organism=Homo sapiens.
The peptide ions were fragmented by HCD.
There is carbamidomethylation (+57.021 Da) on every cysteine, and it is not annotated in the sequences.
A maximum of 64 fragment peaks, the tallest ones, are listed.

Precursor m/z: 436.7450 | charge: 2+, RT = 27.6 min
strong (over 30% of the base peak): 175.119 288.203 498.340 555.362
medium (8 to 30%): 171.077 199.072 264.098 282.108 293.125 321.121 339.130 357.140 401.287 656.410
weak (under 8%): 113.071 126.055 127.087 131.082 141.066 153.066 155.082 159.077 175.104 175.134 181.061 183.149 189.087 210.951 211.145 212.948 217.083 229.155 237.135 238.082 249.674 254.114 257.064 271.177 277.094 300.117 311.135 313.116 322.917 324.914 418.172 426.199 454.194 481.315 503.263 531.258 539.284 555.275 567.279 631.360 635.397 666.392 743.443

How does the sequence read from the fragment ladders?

The neutral mass calculated from the precursor m/z 436.7450 and charge 2+ is 871.475 Da.

Starting from water plus a proton (19.018), the y series reads from the C-terminus:
y1 175.119: +156.101 = R
y2 288.203: +113.084 = L/I
y3 401.287: +113.084 = L/I
y4 498.340: +97.053 = P
y5 555.362: +57.022 = G
y6 656.410: +101.048 = T
y7 743.443: +87.033 = S
Remaining mass between the last y ion and MH+: 129.04 = E

Matched to ESTGPLLR, 871.476 Da calc. Telling L from I takes more than these masses.

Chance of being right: 99%
Matched peaks: {"int(GP-28)": 127.087, "int(TG-28)": 131.082, "int(TG-18)": 141.066, "int(GP)": 155.082, "int(TG)": 159.077, "y1": 175.119, "int(PL-28)": 183.149, "a2": 189.087, "b2-18": 199.072, "int(PL)": 211.145, "b2": 217.083, "y4^2": 249.674, "y2-17": 271.177, "y2": 288.203, "b3-18": 300.117, "b4-18": 357.140, "y3": 401.287, "b5-18": 454.194, "y4-17": 481.315, "y4": 498.340, "y5": 555.362, "b6-18": 567.279, "y6": 656.410, "y7": 743.443}